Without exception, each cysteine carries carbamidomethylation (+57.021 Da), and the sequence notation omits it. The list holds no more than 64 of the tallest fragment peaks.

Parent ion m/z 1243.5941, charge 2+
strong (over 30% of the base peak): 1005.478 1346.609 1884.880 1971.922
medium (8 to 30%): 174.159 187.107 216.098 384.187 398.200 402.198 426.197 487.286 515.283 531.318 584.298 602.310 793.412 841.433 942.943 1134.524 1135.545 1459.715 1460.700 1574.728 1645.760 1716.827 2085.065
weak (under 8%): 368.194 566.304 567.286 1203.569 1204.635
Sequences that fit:
* SVSQISPAAADLPDEPDFDEAALK (confidence 99%)
Chemical formula: C108H168N26O41 | Precursor error: -5.0 ppm | Explained intensity: 86% | Backbone bonds with an ion: 13 of 23 | Neutral mass: 2485.174 Da
Fragment annotation: 531.318 is y5 | 793.412 is y7 | 1005.478 is y9 | 1134.524 is y10 | 1346.609 is y12 | 1459.715 is y13 | 1574.728 is y14 | 1645.760 is y15 | 1716.827 is y16 | 1884.880 is y18 | 942.943 is y18^2 | 1971.922 is y19 | 187.107 is b2 | 402.198 is b4 | 515.283 is b5 | 602.310 is b6 | 841.433 is b9 | 384.187 is b4-H2O | 584.298 is b6-H2O | 487.286 is a5 | 216.098 is internal-SQ | 426.197 is internal-PAAAD

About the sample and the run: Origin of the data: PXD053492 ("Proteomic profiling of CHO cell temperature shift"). In terms of species, the sample is from Cricetulus griseus. Experimental condition: strain: CHO-K1 (monoclonal antibody producing); material: cells; medium: SFM-II; treatment: temperature shift to 31 °C. Peptides were produced with trypsin as the protease. Instrument: Orbitrap Eclipse; fragmentation: HCD.